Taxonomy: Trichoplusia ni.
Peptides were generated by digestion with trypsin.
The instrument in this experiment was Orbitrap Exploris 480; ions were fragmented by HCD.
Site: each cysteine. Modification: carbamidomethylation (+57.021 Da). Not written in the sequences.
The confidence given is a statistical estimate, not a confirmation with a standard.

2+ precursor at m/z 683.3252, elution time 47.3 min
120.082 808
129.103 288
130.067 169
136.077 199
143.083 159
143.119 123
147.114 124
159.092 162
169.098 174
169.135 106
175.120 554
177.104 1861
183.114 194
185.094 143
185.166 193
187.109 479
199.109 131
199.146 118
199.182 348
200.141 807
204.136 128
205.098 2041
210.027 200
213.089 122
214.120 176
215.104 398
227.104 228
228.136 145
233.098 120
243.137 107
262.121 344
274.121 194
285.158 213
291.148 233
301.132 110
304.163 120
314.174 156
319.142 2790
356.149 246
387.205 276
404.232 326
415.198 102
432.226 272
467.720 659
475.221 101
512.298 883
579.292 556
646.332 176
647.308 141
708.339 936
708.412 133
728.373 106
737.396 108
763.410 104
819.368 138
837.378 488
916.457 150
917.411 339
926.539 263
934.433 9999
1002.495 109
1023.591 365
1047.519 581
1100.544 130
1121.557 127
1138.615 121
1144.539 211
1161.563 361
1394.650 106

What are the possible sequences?
GFNLPEEFQER
Posterior probability: 99%

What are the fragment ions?
120.082: Imm-F
175.120: y1
177.104: a2
199.109: internal PE-28
200.141: internal NL-28
205.098: b2
227.104: internal PE
228.136: internal NL
262.121: internal FN
291.148: a3
301.132: b3-18
304.163: y2
319.142: b3
356.149: internal PEE
404.232: a4
415.198: b4-17
432.226: b4
467.720: y7^2+
579.292: y4
708.339: y5
819.368: y6-18
837.378: y6
917.411: b8-17
934.433: b8
1047.519: y8
1144.539: y9-17
1161.563: y9